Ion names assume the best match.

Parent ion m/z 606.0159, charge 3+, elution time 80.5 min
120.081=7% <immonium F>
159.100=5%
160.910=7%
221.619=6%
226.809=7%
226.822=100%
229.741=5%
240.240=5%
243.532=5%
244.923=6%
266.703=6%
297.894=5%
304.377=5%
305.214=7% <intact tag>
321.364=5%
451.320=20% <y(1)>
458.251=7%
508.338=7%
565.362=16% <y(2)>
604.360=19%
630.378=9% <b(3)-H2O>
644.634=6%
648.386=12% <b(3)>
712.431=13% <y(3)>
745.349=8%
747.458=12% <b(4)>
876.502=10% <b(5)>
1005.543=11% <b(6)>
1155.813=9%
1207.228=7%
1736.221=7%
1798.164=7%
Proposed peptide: [TMTpro]-ELTVEEVFNK[TMTpro] (confidence 99%)
Chemical formula: C70[13C]14H136N14[15N]4O25 | Mass error: -0.9 ppm | Backbone bonds with an ion: 7 of 9 | From protein: Mg2+ and Co2+ transporter (corB, Q6MP82) | Taxon: Bdellovibrio bacteriovorus | Observed mass: 1815.026 Da | Residues whose order the peaks leave open: E1-T3

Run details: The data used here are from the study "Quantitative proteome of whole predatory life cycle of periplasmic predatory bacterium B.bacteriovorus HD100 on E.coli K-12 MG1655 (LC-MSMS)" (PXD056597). The biological material was derived from Bdellovibrio bacteriovorus HD100. Sample details: strain: HD100 and K-12 MG1655; material: cell pellet; genotype: wild type; medium: Ca/HEPES buffer. Enzyme used for proteolysis: trypsin. The mass spectrometer used for acquisition was Orbitrap Fusion Lumos.